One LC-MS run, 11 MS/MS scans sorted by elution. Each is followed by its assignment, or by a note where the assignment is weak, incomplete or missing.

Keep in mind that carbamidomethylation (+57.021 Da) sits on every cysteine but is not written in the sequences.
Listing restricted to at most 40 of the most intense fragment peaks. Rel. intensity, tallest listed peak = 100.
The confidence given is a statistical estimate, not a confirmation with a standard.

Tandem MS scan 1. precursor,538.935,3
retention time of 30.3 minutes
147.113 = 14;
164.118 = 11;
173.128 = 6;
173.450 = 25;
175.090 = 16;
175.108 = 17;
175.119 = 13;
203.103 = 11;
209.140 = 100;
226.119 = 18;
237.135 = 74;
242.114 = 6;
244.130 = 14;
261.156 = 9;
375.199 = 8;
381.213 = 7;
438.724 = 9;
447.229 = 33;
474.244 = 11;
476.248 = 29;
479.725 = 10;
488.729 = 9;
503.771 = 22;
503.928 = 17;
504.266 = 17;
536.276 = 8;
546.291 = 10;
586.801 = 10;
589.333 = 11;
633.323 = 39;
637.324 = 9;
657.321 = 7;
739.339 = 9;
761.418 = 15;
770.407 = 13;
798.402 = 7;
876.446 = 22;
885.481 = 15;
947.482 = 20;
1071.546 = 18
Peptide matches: no peptide assigned

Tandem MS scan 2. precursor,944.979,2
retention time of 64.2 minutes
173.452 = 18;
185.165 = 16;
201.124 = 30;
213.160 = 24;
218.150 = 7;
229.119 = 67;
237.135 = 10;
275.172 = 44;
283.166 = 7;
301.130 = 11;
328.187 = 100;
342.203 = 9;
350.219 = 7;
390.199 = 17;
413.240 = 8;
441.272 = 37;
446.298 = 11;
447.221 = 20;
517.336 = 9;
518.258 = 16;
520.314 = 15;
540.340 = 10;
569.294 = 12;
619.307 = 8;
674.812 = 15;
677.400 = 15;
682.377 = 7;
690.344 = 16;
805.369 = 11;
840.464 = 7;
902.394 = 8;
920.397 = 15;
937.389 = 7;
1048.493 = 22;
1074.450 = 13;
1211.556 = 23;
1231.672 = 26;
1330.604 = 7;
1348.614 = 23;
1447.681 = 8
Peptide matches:
1. DLVIVHYKDDATAGN[+0.9840]GAK isolated at M+1 (good)
Protein match: Phosphoribosylaminoimidazole-succinocarboxamide synthase (purC, Q8REV1)
Protein positions: 22-39
Taxon: Fusobacterium nucleatum
Residues the ladder does not order: D1-L2, A17-K18
Marked peaks: 218.150 [y2] | 275.172 [y3] | 390.199 [y4] | 447.221 [y5] | 518.258 [y6] | 619.307 [y7] | 690.344 [y8] | 805.369 [y9] | 920.397 [y10] | 1048.493 [y11] | 1211.556 [y12] | 1348.614 [y13] | 674.812 [y13^2+] | 1447.681 [y14] | 229.119 [b2] | 328.187 [b3] | 441.272 [b4] | 540.340 [b5] | 677.400 [b6] | 840.464 [b7] | 902.394 [y10-H2O] | 1330.604 [y13-H2O] | 201.124 [a2] | 185.165 [internal LV-CO] | 213.160 [internal LV] | 237.135 [internal VH] | 301.130 [internal HY] | 350.219 [internal IVH]

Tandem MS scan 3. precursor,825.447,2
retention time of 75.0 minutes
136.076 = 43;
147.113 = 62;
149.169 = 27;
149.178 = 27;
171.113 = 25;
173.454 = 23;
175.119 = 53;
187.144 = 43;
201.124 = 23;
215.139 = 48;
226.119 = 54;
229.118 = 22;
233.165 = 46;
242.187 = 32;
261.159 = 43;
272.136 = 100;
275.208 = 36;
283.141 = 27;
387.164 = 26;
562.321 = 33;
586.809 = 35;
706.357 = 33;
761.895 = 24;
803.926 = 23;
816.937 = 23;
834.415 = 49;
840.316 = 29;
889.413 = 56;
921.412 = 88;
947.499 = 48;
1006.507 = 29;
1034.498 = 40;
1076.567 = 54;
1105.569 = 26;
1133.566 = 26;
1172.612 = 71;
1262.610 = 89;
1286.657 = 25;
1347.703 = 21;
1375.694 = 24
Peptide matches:
1. RN[+0.9840]DSYGLNIVELKK (firm)
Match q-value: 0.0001
Protein match: Cytidylyltransferase (spsF, D5RFG0)
Protein positions: 299-312
Taxon: Fusobacterium nucleatum
Residues the ladder does not order: R1-N2, S4-N8
Marked peaks: 147.113 [y1] | 275.208 [y2] | 272.136 [b2] | 387.164 [b3] | 921.412 [b8] | 1034.498 [b9] | 1133.566 [b10] | 1262.610 [b11] | 1375.694 [b12] | 1006.507 [a9] | 1105.569 [a10] | 1347.703 [a12] | 816.937 [precursor-NH3^2+] | 136.076 [immonium Y]

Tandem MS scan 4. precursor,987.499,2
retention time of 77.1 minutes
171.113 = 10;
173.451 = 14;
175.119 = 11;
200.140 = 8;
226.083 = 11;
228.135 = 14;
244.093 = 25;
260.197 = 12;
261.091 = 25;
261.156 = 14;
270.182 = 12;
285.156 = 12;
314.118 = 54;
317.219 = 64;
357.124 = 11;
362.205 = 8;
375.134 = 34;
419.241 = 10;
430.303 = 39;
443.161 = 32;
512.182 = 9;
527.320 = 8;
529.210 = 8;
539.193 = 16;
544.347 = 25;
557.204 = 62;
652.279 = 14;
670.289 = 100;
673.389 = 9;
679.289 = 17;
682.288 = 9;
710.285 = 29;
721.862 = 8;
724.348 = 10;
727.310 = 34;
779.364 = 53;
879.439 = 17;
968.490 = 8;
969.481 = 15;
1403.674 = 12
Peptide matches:
1. GLVFDGGK[+14.0157]DFTVTSSSTNK (speculative)
2. GLVFNGGKDFTITSSSTNK isolated at M+1 (speculative)
Marked peaks for the leading candidate: 261.156 [y2] | 362.205 [y3] | 724.348 [y7] | 721.862 [y14^2+] | 171.113 [b2] | 270.182 [b3]

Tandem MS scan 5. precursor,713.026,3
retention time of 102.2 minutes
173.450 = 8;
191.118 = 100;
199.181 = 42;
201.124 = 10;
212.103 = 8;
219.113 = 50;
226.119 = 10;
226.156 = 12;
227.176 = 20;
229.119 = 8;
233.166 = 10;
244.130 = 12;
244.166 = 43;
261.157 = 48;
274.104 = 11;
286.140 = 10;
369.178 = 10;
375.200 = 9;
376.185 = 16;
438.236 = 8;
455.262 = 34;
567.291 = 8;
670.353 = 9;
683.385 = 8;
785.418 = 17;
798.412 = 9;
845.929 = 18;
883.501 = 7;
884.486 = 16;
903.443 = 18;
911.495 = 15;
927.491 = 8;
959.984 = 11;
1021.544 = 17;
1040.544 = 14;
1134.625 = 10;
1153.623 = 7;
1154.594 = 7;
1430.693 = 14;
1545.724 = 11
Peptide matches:
1. AFLDGIDRIQIENFEN[+0.9840]NK (fair)
Marked peaks: 261.157 [y2] | 376.185 [y3] | 845.929 [y14^2+] | 903.443 [y15^2+] | 959.984 [y16^2+] | 219.113 [b2] | 244.130 [y2-NH3] | 191.118 [a2] | 286.140 [internal LDG]

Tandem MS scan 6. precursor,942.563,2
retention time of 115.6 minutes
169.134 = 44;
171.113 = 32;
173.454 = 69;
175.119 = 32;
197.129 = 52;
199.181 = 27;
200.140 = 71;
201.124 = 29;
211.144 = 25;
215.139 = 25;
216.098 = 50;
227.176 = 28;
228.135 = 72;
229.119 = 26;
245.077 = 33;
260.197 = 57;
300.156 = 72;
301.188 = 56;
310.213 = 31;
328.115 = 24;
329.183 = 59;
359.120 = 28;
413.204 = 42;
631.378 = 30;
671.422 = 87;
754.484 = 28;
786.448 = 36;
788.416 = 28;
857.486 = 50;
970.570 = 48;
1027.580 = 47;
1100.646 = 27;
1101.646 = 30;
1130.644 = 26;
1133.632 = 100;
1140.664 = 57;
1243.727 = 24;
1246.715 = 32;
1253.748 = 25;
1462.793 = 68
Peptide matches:
1. SAGIIGK[+14.0157]LGSEIINSGIIK (tentative)
Marked peaks: 260.197 [y2] | 631.378 [y6] | 1130.644 [y11] | 1243.727 [y12] | 216.098 [b3] | 329.183 [b4] | 754.484 [b8] | 1027.580 [b11] | 1140.664 [b12] | 1253.748 [b13] | 301.188 [a4]

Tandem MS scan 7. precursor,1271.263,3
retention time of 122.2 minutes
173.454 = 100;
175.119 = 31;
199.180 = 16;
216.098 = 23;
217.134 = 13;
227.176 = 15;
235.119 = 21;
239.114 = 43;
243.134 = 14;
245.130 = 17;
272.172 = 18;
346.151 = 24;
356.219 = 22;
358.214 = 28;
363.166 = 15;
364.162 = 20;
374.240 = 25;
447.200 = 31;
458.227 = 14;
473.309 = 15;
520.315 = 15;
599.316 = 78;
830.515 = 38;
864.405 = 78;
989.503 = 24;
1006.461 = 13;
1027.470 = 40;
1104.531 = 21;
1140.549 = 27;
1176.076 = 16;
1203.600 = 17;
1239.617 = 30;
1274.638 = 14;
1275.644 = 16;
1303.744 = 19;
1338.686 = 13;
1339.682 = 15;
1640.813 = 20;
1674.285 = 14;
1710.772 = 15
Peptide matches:
1. EPHTPDSIFPNNWFSTHYSNTVVLYPMFAENR isolated at M+1 (tentative)
2. EPHTPDSIFPN[+0.9840]NWFSTHYSNTVVLYPMFAENR (speculative)
3. EPHTPDSIFPNN[+0.9840]WFSTHYSNTVVLYPMFAENR (speculative)
Protein match: Amidinotransferase (HMPREF0397_0388, D5RB03)
Protein positions: 74-105
Taxon: Fusobacterium nucleatum
Marked peaks for the leading candidate: 175.119 [y1] | 864.405 [y7] | 1027.470 [y8] | 1140.549 [y9] | 1239.617 [y10] | 1338.686 [y11] | 1640.813 [y14] | 364.162 [b3] | 346.151 [b3-H2O] | 447.200 [b4-H2O] | 1006.461 [b9-H2O] | 358.214 [internal IFP] | 1339.682 [y11 M+1]

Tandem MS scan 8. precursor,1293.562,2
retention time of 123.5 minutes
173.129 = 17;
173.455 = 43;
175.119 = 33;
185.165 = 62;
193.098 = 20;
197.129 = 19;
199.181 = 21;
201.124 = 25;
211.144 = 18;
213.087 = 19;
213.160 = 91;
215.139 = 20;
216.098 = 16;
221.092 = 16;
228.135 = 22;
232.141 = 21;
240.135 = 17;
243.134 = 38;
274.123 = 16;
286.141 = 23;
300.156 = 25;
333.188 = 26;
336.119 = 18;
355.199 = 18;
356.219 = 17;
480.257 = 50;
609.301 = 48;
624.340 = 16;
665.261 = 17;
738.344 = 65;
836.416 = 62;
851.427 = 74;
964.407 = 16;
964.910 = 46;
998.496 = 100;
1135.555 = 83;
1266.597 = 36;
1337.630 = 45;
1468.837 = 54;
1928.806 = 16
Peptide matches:
1. VLICGN[+0.9840]GGSNCDAMHFIEEFTGR isolated at M+1 (fair)
2. VLICGNGGSN[+0.9840]CDAMHFIEEFTGR isolated at M+1 (speculative)
Protein match: Phosphoheptose isomerase (gmhA, Q8R6A2)
Protein positions: 44-66
Taxon: Fusobacterium nucleatum
Marked peaks for the leading candidate: 175.119 [y1] | 232.141 [y2] | 333.188 [y3] | 480.257 [y4] | 609.301 [y5] | 738.344 [y6] | 851.427 [y7] | 998.496 [y8] | 1135.555 [y9] | 1266.597 [y10] | 1337.630 [y11] | 964.407 [y17^2+] | 213.160 [b2] | 185.165 [a2] | 215.139 [internal IE-CO] | 243.134 [internal IE] | 274.123 [internal IC] | 964.910 [y17^2+ M+1]

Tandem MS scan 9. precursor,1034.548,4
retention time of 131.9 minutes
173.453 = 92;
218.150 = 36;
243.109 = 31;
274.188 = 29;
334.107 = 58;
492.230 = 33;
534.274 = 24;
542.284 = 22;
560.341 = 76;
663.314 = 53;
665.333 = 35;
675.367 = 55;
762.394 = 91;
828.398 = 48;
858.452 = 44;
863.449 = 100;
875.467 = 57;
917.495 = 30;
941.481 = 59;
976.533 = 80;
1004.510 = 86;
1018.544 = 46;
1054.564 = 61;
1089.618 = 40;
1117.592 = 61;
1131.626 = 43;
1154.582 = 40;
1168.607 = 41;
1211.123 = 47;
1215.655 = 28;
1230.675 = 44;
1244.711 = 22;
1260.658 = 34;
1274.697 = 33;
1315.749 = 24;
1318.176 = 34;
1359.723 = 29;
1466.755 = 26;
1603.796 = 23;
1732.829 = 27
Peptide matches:
1. KYEIMYIINPTVLEEGREELVNQVNALLTSN[+0.9840]GATIAK (good)
Protein match: Small ribosomal subunit protein bS6 (rpsF, Q8RIE3)
Protein positions: 3-39
Taxon: Fusobacterium nucleatum
Residues the ladder does not order: K1-M5, P10-E19, N22-V24, N25-A26, G32-I35, A36-K37
Marked peaks: 218.150 [y2] | 560.341 [y6] | 675.367 [y7] | 762.394 [y8] | 863.449 [y9] | 976.533 [y10] | 1089.618 [y11] | 1274.697 [y13] | 665.333 [b5] | 828.398 [b6] | 941.481 [b7] | 1054.564 [b8] | 1168.607 [b9] | 1154.582 [b19^2+] | 1211.123 [b20^2+] | 1260.658 [b21^2+] | 243.109 [internal NQ]

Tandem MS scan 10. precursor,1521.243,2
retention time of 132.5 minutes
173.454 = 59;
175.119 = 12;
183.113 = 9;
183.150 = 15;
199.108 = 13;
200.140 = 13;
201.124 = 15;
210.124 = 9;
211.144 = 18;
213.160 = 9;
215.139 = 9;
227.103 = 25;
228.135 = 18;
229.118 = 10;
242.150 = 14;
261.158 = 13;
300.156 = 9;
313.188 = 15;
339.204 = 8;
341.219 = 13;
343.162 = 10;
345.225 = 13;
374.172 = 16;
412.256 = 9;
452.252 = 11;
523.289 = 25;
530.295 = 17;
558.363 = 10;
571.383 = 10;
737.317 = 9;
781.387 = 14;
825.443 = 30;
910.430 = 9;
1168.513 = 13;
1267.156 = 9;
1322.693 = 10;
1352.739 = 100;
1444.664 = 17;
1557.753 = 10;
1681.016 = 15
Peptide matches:
1. QVIQAIENDMIEVIYLEEESGYEGLR isolated at M+1 (tentative)
2. QVIQAIEN[+0.9840]DMIEVIYLEEESGYEGLR (speculative)
Protein match: DUF4367 domain-containing protein (HMPREF0397_0255, D5RAM0)
Protein positions: 74-99
Taxon: Fusobacterium nucleatum
Marked peaks for the leading candidate: 175.119 [y1] | 345.225 [y3] | 781.387 [y7] | 910.430 [y8] | 1168.513 [y10] | 1444.664 [y12] | 1557.753 [y13] | 228.135 [b2] | 341.219 [b3] | 210.124 [b2-H2O] | 452.252 [b4-NH3] | 523.289 [b5-NH3] | 200.140 [a2] | 300.156 [internal EGL] | 313.188 [internal IQA] | 374.172 [internal MIE] | 412.256 [internal VIQA]

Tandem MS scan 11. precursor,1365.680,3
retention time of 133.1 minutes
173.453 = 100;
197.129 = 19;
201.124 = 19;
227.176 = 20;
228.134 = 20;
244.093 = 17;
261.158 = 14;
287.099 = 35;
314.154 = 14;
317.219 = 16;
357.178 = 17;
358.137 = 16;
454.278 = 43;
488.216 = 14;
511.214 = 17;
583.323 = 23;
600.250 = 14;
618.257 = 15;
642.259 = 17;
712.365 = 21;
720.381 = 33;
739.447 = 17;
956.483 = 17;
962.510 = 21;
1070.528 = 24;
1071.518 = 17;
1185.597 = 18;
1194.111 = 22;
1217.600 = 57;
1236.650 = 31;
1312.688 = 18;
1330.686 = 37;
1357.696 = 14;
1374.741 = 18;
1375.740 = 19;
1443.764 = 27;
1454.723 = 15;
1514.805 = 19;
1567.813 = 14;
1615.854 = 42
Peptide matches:
1. GNDISMIFQDPMTSLNPVMTVGEQIAEVIEIHEHIGK isolated at M+2 (good)
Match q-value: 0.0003
Protein match: ABC transporter, ATP-binding protein (oppD2, D5RBV0)
Protein positions: 92-128
Taxon: Fusobacterium nucleatum
Residues the ladder does not order: G1-D3, I4-M6, I7-I25, A26-I29, E30-I31, I35-K37
Marked peaks: 317.219 [y3] | 454.278 [y4] | 583.323 [y5] | 720.381 [y6] | 962.510 [y8] | 1374.741 [y12] | 287.099 [b3] | 618.257 [b6] | 600.250 [b6-H2O] | 488.216 [internal FQDP] | 1375.740 [y12 M+1]

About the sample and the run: Source species: Fusobacterium nucleatum subsp. nucleatum ATCC 23726. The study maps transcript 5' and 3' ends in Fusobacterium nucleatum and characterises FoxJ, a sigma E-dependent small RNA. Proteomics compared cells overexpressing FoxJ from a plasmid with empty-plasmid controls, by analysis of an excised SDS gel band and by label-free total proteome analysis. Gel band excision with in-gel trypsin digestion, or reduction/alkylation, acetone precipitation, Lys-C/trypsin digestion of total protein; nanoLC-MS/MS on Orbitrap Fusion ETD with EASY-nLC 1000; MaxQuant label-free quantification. The sample: strain: ATCC 23726; material: cells; genome: NZ_CP028109.1. Proteins were proteolysed with trypsin. The instrument was Orbitrap Fusion, and the fragmentation method was HCD.